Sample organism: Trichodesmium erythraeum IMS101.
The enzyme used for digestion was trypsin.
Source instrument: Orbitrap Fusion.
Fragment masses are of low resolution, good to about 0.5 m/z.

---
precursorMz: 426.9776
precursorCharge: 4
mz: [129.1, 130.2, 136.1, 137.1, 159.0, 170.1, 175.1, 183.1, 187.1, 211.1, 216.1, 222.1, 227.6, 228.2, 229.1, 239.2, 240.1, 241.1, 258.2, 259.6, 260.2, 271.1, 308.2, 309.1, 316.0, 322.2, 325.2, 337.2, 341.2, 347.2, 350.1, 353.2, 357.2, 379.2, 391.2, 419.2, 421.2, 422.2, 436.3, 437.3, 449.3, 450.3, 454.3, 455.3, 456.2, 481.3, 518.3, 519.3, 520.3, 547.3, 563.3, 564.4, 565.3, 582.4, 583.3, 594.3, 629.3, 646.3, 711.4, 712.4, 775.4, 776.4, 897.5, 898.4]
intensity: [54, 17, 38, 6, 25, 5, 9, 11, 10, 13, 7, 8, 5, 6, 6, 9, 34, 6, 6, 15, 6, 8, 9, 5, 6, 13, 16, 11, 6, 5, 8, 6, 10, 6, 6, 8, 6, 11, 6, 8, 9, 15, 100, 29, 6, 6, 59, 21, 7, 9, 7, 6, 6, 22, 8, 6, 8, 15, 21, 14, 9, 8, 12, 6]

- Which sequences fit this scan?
  QKPLNYWEKPVM(+15.99)R
Conf.: 0.99
Next best: -

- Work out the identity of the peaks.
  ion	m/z
y4	518.3
b2²⁺	129.1
immonium Y	136.1
b2-NH3	240.1
immonium W	159.0
y4 M+1	519.3
b4-NH3	450.3
y5	646.3
y3²⁺	211.1
y2	322.2
b3-NH3	337.2
y1	175.1
b4-H2O	449.3
b2-H2O	239.2
y6	775.4
y5-NH3	629.3
y7²⁺	481.3
a2	229.1
y3	421.2
b9²⁺	594.3

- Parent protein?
  Methyltransferase type 11 (Tery_2173, Q113B9), residues 201 to 213.

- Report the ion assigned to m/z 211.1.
  m/z 211.1 represents y3²⁺, namely the last 3 residues (VMR), charge 2+.

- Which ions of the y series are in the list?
  y1, y2, y3, y4, y5, y6 and y7.

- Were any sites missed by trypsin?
  No missed cleavages.